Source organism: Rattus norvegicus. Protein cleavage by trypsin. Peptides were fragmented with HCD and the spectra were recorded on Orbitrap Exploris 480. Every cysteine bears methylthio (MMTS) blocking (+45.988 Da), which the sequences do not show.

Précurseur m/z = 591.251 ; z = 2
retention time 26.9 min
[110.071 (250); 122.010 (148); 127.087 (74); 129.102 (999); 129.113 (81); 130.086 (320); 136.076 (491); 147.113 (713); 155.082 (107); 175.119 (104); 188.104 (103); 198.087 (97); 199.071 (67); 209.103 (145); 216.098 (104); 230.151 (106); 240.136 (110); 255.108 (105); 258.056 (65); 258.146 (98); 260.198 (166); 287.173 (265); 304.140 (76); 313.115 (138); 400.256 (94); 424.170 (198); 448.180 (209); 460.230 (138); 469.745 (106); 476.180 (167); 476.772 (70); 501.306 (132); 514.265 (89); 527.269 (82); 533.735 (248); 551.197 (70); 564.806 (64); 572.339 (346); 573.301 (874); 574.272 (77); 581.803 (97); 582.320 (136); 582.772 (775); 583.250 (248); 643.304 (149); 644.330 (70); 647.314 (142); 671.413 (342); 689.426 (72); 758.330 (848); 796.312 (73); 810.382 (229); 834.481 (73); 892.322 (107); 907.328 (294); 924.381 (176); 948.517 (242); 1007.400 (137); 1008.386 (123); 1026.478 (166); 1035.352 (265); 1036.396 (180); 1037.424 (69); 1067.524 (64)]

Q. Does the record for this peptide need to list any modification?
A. Negative.

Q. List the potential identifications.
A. DRIEEDCQK
Est. probability: 0.99

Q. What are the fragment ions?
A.
129.10  y1-H2O
129.11  R immonium
130.09  y1-NH3
147.11  y1
255.11  b2-NH3
258.15  y2-NH3
424.17  y3
514.27  b4
533.74  y8²⁺
643.30  b5
758.33  b6
907.33  b7

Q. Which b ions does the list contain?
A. b4, b5, b6 and b7.

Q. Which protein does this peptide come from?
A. Myeloid differentiation primary response protein MyD88 (Myd88, Q6Y1S1), residues 107 to 115.

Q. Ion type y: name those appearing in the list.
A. y1, y3 and y8.